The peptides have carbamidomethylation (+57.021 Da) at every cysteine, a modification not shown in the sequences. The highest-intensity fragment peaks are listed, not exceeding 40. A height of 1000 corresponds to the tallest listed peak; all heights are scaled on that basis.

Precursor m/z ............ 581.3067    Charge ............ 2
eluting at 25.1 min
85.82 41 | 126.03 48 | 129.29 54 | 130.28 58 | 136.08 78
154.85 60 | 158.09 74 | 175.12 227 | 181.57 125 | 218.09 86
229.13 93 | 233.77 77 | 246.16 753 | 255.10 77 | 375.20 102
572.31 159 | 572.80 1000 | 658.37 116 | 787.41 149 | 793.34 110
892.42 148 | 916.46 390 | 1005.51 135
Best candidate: RLVASMEEAR
ID confidence: high
Also possible: -
Modified residues: none
Calculated mass: 1160.5972 Da
Precursor error: +1.4 ppm
Intensity explained: 83%
Cleavages seen: 7 of 9
Protein: Plectin (PLEC, Q15149)
Specificity: one end was not made by the enzyme
Peaks accounted for:
85.82 41 "?" | 126.03 48 "?" | 129.29 54 "?" | 130.28 58 "?" | 136.08 78 "?"
154.85 60 "?" | 158.09 74 "y1-NH3" | 175.12 227 "y1" | 181.57 125 "?" | 218.09 86 "?"
229.13 93 "y2-NH3" | 233.77 77 "?" | 246.16 753 "y2" | 255.10 77 "?" | 375.20 102 "y3"
572.31 159 "precursor-H2O^2+" | 572.80 1000 "precursor-NH3^2+" | 658.37 116 "b6" | 787.41 149 "b7" | 793.34 110 "y7"
892.42 148 "y8" | 916.46 390 "b8" | 1005.51 135 "y9"

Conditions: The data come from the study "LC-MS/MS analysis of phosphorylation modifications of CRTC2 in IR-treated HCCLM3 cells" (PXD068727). The sample is from Homo sapiens. The sample: strain: HCCLM3; material: cells; treatment: ionizing irradiation; extract: CRTC2 pull-down, tryptic digest. The digest was prepared with trypsin. The instrument was Orbitrap Eclipse, and the fragmentation method was HCD.